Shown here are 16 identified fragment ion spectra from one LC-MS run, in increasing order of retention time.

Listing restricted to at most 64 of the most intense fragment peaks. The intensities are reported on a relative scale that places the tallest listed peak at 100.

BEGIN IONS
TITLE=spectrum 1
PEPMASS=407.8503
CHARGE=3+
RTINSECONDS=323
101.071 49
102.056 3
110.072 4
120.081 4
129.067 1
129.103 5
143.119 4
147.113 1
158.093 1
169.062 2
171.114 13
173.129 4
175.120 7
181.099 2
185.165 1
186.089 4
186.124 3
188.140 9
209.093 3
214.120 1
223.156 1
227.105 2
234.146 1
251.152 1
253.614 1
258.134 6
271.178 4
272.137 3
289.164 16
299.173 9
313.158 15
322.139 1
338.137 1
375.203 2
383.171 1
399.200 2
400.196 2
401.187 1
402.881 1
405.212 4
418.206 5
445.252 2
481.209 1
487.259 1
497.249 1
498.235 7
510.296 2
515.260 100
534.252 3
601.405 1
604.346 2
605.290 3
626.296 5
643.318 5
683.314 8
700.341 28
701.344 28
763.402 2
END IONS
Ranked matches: {"GM(ox)HFQAEGNSK": 0.90}
Calculated monoisotopic mass: 1220.5244 Da | Bonds covered: 5 of 10 | Protein match: OsmC protein (DEACI_2535, A0A8S0Y3A5) | Location: 10-20 | Protein's organism: Acididesulfobacillus acetoxydans | Order not shown by the fragments: G1-Q5, G8-N9
What each peak is:
101.07 → Imm-Q
102.06 → Imm-E
110.07 → Imm-H
120.08 → Imm-F
129.10 → y1-H2O
147.11 → y1
234.15 → y2
405.21 → y4
534.25 → y5
605.29 → y6
Probably mixed in: LGQPENR (2+), giving b2 171.11, y1 175.12, y2 289.16, b3 299.17, y3 418.21, y4 515.26, y5 643.32, y6 700.34

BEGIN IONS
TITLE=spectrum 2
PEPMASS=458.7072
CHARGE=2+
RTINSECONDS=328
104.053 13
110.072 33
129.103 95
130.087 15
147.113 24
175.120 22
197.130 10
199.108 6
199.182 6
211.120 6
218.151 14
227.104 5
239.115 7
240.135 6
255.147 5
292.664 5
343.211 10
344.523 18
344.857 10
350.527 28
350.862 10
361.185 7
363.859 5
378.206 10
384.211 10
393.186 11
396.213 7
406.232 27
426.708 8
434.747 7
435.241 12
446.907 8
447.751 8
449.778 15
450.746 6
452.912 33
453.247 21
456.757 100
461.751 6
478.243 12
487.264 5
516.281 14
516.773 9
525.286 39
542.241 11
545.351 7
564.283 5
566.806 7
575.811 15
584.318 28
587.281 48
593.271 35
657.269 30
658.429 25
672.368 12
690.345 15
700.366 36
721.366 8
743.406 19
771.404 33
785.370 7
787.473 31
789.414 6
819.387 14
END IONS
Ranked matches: {"MKDYGM(ox)R": 0.90}
Calculated monoisotopic mass: 915.3943 Da | Bonds covered: 4 of 6 | Protein match: Dihydropteroate synthase (DEACI_0549, A0A8S0Y1S9) | Location: 1-7 | Protein's organism: Acididesulfobacillus acetoxydans | Order not shown by the fragments: Y4-M6
What each peak is:
104.05 → Imm-M
175.12 → y1
361.19 → y6-CH4SO(2+)
393.19 → y6(2+)
426.71 → parent-CH4SO(2+)
478.24 → y4-CH4SO
542.24 → y4
593.27 → y5-CH4SO
657.27 → y5
721.37 → y6-CH4SO
785.37 → y6

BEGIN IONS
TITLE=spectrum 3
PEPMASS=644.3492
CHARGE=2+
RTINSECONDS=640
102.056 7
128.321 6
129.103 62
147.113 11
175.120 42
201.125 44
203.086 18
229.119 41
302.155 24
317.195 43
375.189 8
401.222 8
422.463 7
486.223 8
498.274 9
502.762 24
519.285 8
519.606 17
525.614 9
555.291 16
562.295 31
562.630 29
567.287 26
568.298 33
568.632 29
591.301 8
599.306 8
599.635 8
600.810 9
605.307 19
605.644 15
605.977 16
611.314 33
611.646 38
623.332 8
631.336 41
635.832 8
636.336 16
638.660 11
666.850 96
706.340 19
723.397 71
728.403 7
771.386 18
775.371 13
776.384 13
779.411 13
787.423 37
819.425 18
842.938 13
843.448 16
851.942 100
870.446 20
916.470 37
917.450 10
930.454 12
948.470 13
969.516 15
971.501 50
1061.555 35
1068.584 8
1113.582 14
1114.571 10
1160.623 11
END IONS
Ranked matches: {"MAVVVAREDAAR": 0.90}
Calculated monoisotopic mass: 1286.6765 Da | Bonds covered: 5 of 11 | Protein match: AIR synthase related protein, C-terminal domain (DEACI_1918, A0A8S0WNE0) | Location: 608-619 | Protein's organism: Acididesulfobacillus acetoxydans | Order not shown by the fragments: M1-A2, V5-D9
What each peak is:
102.06 → Imm-E
175.12 → y1
203.09 → b2
302.16 → b3
317.20 → y3
401.22 → b4
635.83 → parent-NH3(2+)
771.39 → y7-NH3
870.45 → y8-NH3
969.52 → y9-NH3
971.50 → b9
1068.58 → y10-NH3
1113.58 → b11
Probably mixed in: KVLEIGETANSK (2+), giving y1 147.11, y7 706.34, y8 819.43, y9 948.47, y10 1061.56, y11 1160.62

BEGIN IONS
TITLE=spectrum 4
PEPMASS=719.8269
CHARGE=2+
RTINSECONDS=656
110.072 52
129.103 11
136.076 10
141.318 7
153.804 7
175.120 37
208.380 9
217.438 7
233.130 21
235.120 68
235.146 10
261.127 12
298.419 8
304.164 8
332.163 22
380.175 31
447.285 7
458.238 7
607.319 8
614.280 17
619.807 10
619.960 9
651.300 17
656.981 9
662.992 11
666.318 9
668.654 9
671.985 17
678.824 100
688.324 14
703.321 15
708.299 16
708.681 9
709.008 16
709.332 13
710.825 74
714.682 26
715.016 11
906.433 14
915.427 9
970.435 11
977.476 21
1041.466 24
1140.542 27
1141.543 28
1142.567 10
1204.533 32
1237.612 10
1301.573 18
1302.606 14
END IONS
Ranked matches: {"HPYAYVGEM(ox)AER": 0.99}
Calculated monoisotopic mass: 1437.6347 Da | Bonds covered: 7 of 11 | Protein match: Glycerol-3-phosphate dehydrogenase (DEACI_1302, A0A8S0W7E1) | Location: 58-69 | Protein's organism: Acididesulfobacillus acetoxydans | Order not shown by the fragments: Y5-V6, G7-A10
What each peak is:
110.07 → Imm-H
136.08 → Imm-Y
175.12 → y1
233.13 → internal-PY-CO
235.12 → b2
261.13 → internal-PY
304.16 → y2
332.16 → internal-PYA
380.18 → b3-H2O
458.24 → y4-CH4SO
614.28 → b5-H2O
651.30 → y11(2+)
708.30 → y6
710.83 → parent-H2O(2+)
906.43 → y8-CH4SO
970.44 → y8
977.48 → y9-CH4SO
1041.47 → y9
1140.54 → y10-CH4SO
1141.54 → y10-CH4SO iso1
1204.53 → y10
1301.57 → y11

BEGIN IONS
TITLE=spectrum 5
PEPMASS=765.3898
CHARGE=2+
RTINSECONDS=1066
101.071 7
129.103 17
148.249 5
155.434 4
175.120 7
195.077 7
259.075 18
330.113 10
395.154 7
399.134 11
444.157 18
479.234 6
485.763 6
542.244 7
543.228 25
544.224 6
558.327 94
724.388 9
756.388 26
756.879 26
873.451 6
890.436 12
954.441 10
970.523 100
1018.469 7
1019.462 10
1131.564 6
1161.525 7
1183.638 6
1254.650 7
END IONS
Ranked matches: {"QM(ox)ANVPSLDPGGTVK": 0.90}
Calculated monoisotopic mass: 1528.7555 Da | Bonds covered: 5 of 14 | Protein match: Uncharacterized protein (DEACI_2526, A0A8S0XC10) | Location: 116-130 | Protein's organism: Acididesulfobacillus acetoxydans | Order not shown by the fragments: Q1-M2, N4-V5, S7-D9, P10-K15
What each peak is:
101.07 → a1
129.10 → y1-H2O
259.08 → b2-NH3
330.11 → b3-NH3
444.16 → b4-NH3
485.76 → y10(2+)
542.24 → b5-H2O
543.23 → b5-NH3
558.33 → y6
756.39 → parent-H2O(2+)
756.88 → parent-NH3(2+)
873.45 → y9
954.44 → b9-H2O
970.52 → y10
1183.64 → y12
1254.65 → y13

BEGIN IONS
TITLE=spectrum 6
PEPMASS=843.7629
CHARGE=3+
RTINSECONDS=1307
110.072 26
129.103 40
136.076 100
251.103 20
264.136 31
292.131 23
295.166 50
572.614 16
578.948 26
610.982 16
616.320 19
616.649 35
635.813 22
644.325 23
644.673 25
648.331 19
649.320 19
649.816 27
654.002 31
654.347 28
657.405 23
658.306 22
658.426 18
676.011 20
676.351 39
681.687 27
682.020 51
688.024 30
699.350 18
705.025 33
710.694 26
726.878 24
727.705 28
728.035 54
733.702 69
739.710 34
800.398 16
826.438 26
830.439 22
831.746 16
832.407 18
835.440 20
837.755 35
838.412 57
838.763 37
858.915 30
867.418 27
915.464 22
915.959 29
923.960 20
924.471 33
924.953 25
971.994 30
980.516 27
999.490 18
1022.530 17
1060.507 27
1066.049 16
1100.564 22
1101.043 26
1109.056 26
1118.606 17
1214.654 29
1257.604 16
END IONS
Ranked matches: {"QYIKGKDEDTHPSPHLLTSSYL": 0.90}
Calculated monoisotopic mass: 2528.2547 Da | Bonds covered: 8 of 21 | Protein match: Uncharacterized protein (DEACI_1016, A0A8S0VW31) | Location: 98-119 | Protein's organism: Acididesulfobacillus acetoxydans | Order not shown by the fragments: Q1-Y2, I3-D9, P12-H15, T18-S20, Y21-L22
What each peak is:
110.07 → Imm-H
136.08 → Imm-Y
264.14 → a2
292.13 → b2
295.17 → y2
649.32 → b11-H2O(2+)
649.82 → b11-NH3(2+)
676.35 → y12(2+)
726.88 → y13(2+)
837.76 → parent-H2O(3+)
858.92 → b15-NH3(2+)
867.42 → b15(2+)
923.96 → b16(2+)
971.99 → b17-NH3(2+)
980.52 → b17(2+)
1060.51 → b9-NH3
1109.06 → b20-H2O(2+)
1214.65 → y11

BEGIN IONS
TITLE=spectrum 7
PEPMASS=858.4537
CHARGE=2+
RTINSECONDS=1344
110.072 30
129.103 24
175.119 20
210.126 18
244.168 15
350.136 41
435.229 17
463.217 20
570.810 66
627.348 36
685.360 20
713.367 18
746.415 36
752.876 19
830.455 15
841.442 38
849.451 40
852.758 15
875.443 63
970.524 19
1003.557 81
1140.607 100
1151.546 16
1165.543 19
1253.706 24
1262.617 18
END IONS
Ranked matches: {"FSDLLHKEEILSER": 0.99}
Calculated monoisotopic mass: 1714.8890 Da | Bonds covered: 7 of 13 | Protein match: AMP-dependent synthetase/ligase (DEACI_1854, A0A8S0WXY8) | Location: 196-209 | Protein's organism: Acididesulfobacillus acetoxydans | Order not shown by the fragments: F1-D3, E9-E13
What each peak is:
110.07 → Imm-H
175.12 → y1
350.14 → b3
435.23 → a4
463.22 → b4
570.81 → y9(2+)
627.35 → y10(2+)
713.37 → b6
746.42 → y6
841.44 → b7
849.45 → parent-H2O(2+)
875.44 → y7
1003.56 → y8
1140.61 → y9
1253.71 → y10

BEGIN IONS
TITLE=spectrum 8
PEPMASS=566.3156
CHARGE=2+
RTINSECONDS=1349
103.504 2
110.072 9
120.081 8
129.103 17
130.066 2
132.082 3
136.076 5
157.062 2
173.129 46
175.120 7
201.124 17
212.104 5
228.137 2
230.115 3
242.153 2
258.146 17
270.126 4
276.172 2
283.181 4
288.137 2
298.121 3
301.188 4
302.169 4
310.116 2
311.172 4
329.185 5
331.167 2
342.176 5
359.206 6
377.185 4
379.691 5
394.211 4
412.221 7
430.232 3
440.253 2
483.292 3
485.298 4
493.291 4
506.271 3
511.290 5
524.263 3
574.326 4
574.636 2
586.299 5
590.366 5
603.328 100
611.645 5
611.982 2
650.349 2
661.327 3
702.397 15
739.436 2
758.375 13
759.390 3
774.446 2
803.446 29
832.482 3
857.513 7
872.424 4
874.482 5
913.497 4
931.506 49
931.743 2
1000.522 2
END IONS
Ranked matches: {"SLGATVPFPSR": 0.99}
Calculated monoisotopic mass: 1130.6084 Da | Bonds covered: 8 of 10 | Protein match: 3-hydroxyacyl-CoA dehydrogenase type-2 (DEACI_1945, A0A8S0WY48) | Location: 209-219 | Protein's organism: Acididesulfobacillus acetoxydans | Order not shown by the fragments: S1-L2, P9-S10
What each peak is:
120.08 → Imm-F
173.13 → a2
175.12 → y1
201.12 → b2
212.10 → internal-GAT-H2O
230.12 → internal-GAT
242.15 → internal-LGA
258.15 → b3
301.19 → a4
302.17 → y5(2+)
311.17 → b4-H2O
329.19 → b4
342.18 → y3-NH3
359.21 → y3
412.22 → b5-H2O
430.23 → b5
506.27 → y4
511.29 → b6-H2O
586.30 → y5-NH3
603.33 → y5
702.40 → y6
803.45 → y7
874.48 → y8
913.50 → y9-H2O
931.51 → y9
Probably mixed in: EWVQGDHLTVVKNPHYWR (4+), giving y3 524.26, y4 661.33, y5 758.38, y6 872.42, y7 1000.52

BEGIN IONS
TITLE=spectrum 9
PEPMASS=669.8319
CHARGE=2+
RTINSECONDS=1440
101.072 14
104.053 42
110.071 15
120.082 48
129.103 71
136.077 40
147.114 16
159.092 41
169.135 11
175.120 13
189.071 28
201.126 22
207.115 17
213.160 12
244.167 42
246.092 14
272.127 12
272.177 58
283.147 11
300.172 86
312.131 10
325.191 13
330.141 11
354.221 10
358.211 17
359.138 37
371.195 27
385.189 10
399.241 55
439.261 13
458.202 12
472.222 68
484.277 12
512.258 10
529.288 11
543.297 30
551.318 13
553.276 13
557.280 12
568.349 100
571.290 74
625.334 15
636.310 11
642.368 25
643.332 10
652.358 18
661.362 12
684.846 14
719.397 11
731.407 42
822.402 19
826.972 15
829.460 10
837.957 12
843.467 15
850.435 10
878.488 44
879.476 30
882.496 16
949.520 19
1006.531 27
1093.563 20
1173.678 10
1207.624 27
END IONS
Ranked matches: {"MGGSGAFYPLNPK": 0.99}
Calculated monoisotopic mass: 1337.6438 Da | Bonds covered: 11 of 12 | Protein match: Carbon monoxide dehydrogenase accessory protein CooC (DEACI_1306, A0A8S0X5P8) | Location: 70-82 | Protein's organism: Acididesulfobacillus acetoxydans | Order not shown by the fragments: P9-L10
What each peak is:
104.05 → Imm-M
120.08 → Imm-F
129.10 → y1-H2O
136.08 → Imm-Y
147.11 → y1
189.07 → b2
244.17 → y2
246.09 → b3
325.19 → internal-PLN
358.21 → y3
551.32 → y5-NH3
568.35 → y5
731.41 → y6
878.49 → y7
949.52 → y8
1006.53 → y9
1093.56 → y10
1207.62 → y12

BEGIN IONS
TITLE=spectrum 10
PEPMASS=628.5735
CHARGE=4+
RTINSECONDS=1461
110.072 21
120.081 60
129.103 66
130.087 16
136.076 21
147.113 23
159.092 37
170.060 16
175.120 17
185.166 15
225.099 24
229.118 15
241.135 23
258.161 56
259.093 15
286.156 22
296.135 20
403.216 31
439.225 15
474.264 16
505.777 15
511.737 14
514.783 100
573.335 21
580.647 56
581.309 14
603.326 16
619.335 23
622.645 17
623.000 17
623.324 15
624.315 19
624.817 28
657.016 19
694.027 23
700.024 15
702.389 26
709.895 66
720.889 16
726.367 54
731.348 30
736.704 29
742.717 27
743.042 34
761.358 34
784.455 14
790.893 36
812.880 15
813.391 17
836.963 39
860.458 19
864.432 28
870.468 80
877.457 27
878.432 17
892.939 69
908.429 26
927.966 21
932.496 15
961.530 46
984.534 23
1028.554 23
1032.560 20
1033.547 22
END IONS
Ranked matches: {"WVEELDPSHPVRASFEETVRK": 0.90}
Calculated monoisotopic mass: 2510.2554 Da | Bonds covered: 6 of 20 | Protein match: Stage IV sporulation protein A (DEACI_2607, A0A8S0Y3G1) | Location: 250-270 | Protein's organism: Acididesulfobacillus acetoxydans | Order not shown by the fragments: W1-V2, P7-H9, P10-R20
What each peak is:
110.07 → Imm-H
120.08 → Imm-F
129.10 → y1-H2O
130.09 → y1-NH3
147.11 → y1
159.09 → Imm-W
258.16 → a2
286.16 → b2
580.65 → y15(3+)
603.33 → y10-NH3(2+)
624.32 → parent-NH3(4+)
709.90 → y12(2+)
742.72 → y19(3+)
870.47 → y15(2+)
927.97 → y16(2+)
984.53 → y17(2+)

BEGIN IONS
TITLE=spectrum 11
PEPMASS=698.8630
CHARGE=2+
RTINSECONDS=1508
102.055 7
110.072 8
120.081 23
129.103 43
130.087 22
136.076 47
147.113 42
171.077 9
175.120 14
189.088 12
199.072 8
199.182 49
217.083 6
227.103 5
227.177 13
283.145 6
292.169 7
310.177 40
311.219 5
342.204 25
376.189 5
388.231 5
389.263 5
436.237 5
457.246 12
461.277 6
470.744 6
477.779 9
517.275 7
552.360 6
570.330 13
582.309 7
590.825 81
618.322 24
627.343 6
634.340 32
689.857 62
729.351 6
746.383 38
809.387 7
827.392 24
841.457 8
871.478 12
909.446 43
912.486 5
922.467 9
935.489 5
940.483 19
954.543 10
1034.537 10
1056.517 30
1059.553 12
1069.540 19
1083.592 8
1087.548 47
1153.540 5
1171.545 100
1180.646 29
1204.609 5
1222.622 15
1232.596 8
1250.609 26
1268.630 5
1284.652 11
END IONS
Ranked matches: {"ESPEIRDIFYK": 0.99}
Calculated monoisotopic mass: 1395.7034 Da | Bonds covered: 9 of 10 | Protein match: CheY-like superfamily (DEACI_1007, A0A8S0WM70) | Location: 242-252 | Protein's organism: Acididesulfobacillus acetoxydans | Order not shown by the fragments: R6-D7
What each peak is:
102.06 → a1
120.08 → Imm-F
129.10 → y1-H2O
130.09 → y1-NH3
136.08 → Imm-Y
147.11 → y1
189.09 → a2
199.07 → b2-H2O
217.08 → b2
227.10 → internal-PE
292.17 → y2-H2O
310.18 → y2
376.19 → internal-DIF
457.25 → y3
470.74 → b8(2+)
477.78 → y7(2+)
570.33 → y4
582.31 → y9-NH3(2+)
590.83 → y9(2+)
634.34 → y10(2+)
689.86 → parent-H2O(2+)
809.39 → b7-H2O
827.39 → b7
841.46 → y6
912.49 → a8
922.47 → b8-H2O
940.48 → b8
954.54 → y7
1059.55 → a9
1069.54 → b9-H2O
1083.59 → y8
1087.55 → b9
1180.65 → y9
1222.62 → a10
1232.60 → b10-H2O
1250.61 → b10

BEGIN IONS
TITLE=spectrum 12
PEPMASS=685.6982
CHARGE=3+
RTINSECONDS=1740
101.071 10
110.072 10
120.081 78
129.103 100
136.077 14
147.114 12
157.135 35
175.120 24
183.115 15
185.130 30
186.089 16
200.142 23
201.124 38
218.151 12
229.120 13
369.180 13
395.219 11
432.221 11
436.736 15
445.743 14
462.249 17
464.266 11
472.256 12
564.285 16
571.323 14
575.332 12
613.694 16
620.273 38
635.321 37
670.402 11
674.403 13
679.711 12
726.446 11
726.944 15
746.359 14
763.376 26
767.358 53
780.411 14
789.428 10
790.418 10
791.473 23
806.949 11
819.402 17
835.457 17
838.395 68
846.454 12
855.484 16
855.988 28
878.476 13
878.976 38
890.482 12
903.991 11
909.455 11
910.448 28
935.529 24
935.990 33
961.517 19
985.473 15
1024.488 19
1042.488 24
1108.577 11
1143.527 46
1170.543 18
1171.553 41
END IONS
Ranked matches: {"IAPVQHIVDTAFQAM(ox)QAAK": 0.90}
Calculated monoisotopic mass: 2054.0619 Da | Bonds covered: 7 of 18 | Protein match: Peptidase T (pepT, A0A8S0WWP2) | Location: 327-345 | Protein's organism: Acididesulfobacillus acetoxydans | Order not shown by the fragments: I1-A2, P3-A11, M15-A17
What each peak is:
101.07 → Imm-Q
110.07 → Imm-H
120.08 → Imm-F
129.10 → y1-H2O
147.11 → y1
157.14 → a2
185.13 → b2
200.14 → y2-H2O
201.12 → y2-NH3
218.15 → y2
462.25 → internal-PVQH
564.29 → y5
571.32 → y6-CH4SO
575.33 → internal-PVQHI
635.32 → y6
674.40 → internal-PVQHIV
746.36 → y7-NH3
763.38 → y7
846.45 → y8-CH4SO
910.45 → y8
935.99 → y17(2+)
Probably mixed in: EVTGFAFGMGAER (2+), giving y1 175.12, b2 229.12, y4 432.22, y7 767.36, y8 838.40, y10 1042.49, y11 1143.53

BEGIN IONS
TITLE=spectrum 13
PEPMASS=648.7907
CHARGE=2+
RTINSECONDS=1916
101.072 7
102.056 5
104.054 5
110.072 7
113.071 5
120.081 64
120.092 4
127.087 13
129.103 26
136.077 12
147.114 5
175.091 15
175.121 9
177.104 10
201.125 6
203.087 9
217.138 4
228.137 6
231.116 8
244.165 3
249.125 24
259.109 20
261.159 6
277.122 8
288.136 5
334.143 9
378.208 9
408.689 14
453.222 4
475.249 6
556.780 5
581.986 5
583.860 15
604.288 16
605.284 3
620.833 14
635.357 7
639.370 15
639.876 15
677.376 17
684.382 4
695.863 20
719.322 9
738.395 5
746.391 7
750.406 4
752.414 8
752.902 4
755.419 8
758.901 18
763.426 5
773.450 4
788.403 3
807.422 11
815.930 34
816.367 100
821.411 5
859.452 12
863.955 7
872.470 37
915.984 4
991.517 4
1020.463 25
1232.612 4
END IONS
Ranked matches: {"EFGFPDEWNR": 0.99}
Calculated monoisotopic mass: 1295.5571 Da | Bonds covered: 7 of 9 | Protein match: ATPase involved in chromosome partitioning (DEACI_0310, A0A8S0W5B9) | Location: 549-558 | Protein's organism: Acididesulfobacillus acetoxydans | Order not shown by the fragments: E1-F2, W8-N9
What each peak is:
102.06 → a1
120.08 → Imm-F
175.12 → y1
249.13 → a2
259.11 → b2-H2O
277.12 → b2
334.14 → b3
408.69 → y6(2+)
475.25 → y3
604.29 → y4
719.32 → y5
816.37 → y6
1020.46 → y8

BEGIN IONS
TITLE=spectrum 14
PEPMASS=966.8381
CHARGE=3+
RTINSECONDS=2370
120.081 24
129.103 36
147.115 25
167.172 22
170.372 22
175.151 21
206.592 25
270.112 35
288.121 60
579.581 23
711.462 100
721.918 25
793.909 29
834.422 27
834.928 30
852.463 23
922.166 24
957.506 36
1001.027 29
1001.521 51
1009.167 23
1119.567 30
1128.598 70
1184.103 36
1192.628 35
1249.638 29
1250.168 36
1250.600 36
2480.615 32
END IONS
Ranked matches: {"ATDLNQGVVYGLHTEETLMDPVLLNR": 0.90}
Calculated monoisotopic mass: 2897.4593 Da | Bonds covered: 8 of 25 | Protein match: NAD dependent epimerase/dehydratase family (DEACI_1122, A0A8S0W7B4) | Location: 203-228 | Protein's organism: Acididesulfobacillus acetoxydans | Order not shown by the fragments: A1-D3, G7-V9, Y10-L12, H13-L18, M19-D20, P21-R26
What each peak is:
270.11 → b3-H2O
288.12 → b3
711.46 → y6
834.42 → y14(2+)
834.93 → y14(2+) iso1
957.51 → y8
1001.03 → y17(2+)
1001.52 → y17(2+) iso1
1119.57 → y20-H2O(2+)
1128.60 → y20(2+)
1184.10 → y21-NH3(2+)
1192.63 → y21(2+)
1249.64 → y22(2+)

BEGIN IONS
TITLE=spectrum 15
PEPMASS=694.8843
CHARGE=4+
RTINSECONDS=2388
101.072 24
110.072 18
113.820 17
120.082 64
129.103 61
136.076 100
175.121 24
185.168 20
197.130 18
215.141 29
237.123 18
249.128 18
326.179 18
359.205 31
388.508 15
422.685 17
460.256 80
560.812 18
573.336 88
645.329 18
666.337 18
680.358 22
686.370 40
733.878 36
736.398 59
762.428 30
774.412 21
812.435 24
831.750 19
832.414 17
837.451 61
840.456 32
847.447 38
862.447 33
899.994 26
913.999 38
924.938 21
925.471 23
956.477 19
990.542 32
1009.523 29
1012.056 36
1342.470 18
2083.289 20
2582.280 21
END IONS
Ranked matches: {"EITDPTLKRPSAELAGFLTYLTPSR": 0.90}
Calculated monoisotopic mass: 2775.4807 Da | Bonds covered: 8 of 24 | Order not shown by the fragments: E1-G16, P23-S24
What each peak is:
120.08 → Imm-F
136.08 → Imm-Y
175.12 → y1
215.14 → a2
326.18 → b3-H2O
359.21 → y3
460.26 → y4
573.34 → y5
736.40 → y6
837.45 → y7
840.46 → b16(2+)
914.00 → b17(2+)
1012.06 → b19-H2O(2+)

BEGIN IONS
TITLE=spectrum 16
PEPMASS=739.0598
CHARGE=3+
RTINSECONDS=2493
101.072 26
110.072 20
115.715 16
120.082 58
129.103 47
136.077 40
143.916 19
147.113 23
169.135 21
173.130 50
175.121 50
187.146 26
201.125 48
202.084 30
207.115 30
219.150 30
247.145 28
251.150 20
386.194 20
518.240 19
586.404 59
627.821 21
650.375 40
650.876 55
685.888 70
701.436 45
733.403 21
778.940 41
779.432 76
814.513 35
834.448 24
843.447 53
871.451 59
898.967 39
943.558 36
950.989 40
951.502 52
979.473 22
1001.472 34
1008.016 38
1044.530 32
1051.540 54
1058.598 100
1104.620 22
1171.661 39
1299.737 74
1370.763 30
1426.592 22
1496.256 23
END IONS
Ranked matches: {"ISNSQEWAGAIDEIDGLIKR": 0.90}
Calculated monoisotopic mass: 2214.1281 Da | Bonds covered: 14 of 19 | Protein match: ATP-grasp 4 super protein (DEACI_2861, A0A8S0X6B1) | Location: 140-159 | Protein's organism: Acididesulfobacillus acetoxydans | Order not shown by the fragments: S4-Q5, G9-A10, G16-K19
What each peak is:
101.07 → Imm-Q
173.13 → a2
175.12 → y1
201.13 → b2
202.08 → internal-SN
586.40 → y5
650.38 → y12(2+)
650.88 → y12(2+) iso1
685.89 → y13(2+)
701.44 → y6
778.94 → y14(2+)
814.51 → y7
834.45 → y15-H2O(2+)
843.45 → y15(2+)
898.97 → y16-NH3(2+)
943.56 → y8
950.99 → y17(2+)
1008.02 → y18(2+)
1051.54 → y19(2+)
1058.60 → y9
1171.66 → y10
1299.74 → y12
1370.76 → y13

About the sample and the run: The sample under study is from Acididesulfobacillus acetoxydans. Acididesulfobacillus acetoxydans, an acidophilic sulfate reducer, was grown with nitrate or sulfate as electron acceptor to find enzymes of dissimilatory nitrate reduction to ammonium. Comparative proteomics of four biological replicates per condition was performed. Recorded for this sample: strain: DSM 29876; material: cells; medium: anoxic basal medium with glycerol and yeast extract; time: mid-exponential phase; treatment: nitrate as electron acceptor (20 mM nitrate). Digestion: trypsin. Mass spectrometer Orbitrap Exploris 480, fragmentation HCD.